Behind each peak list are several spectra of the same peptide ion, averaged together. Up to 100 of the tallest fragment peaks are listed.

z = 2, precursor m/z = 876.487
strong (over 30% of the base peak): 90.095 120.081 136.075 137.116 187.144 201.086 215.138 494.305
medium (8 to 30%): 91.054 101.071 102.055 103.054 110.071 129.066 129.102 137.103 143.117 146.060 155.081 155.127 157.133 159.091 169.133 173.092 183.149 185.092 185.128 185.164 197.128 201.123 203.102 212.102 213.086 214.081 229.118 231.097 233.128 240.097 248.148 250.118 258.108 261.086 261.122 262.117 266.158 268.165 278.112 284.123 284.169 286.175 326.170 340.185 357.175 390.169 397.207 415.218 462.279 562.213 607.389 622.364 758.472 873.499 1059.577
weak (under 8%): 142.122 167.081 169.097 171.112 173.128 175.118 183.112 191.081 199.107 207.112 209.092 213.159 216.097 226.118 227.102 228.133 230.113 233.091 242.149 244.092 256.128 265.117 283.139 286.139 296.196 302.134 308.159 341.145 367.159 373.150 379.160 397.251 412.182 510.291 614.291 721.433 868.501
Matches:
1. TIAELVEQFNLPIEK(+8) - 99%
PTMs: a heavy SILAC label on K15
Formula: C74[13C]6H130N16[15N]2O25
Protein match: Proline--tRNA ligase (proS, P16659)
Position in protein: 262-276
Annotation: imm. Q = 101.07 | imm. E = 102.06 | imm. F = 120.08 | y(1)-H2O+ = 137.12 | y(1)+ = 155.13 | a(2)+ = 187.14 | b(2)-H2O+ = 197.13 | b(2)+ = 215.14 | y(2)-H2O+ = 266.16 | b(3)-H2O+ = 268.17 | y(2)+ = 284.17 | b(3)+ = 286.18 | int(PIE) = 340.19 | int(VEQ) = 357.18 | b(4)-H2O+ = 397.21 | y(3)+ = 397.25 | b(4)+ = 415.22 | y(4)+ = 494.31 | b(5)-H2O+ = 510.29 | y(5)+ = 607.39 | y(6)+ = 721.43 | y(7)+ = 868.50

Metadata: Sample from Escherichia coli. Note that fragmentation was by HCD.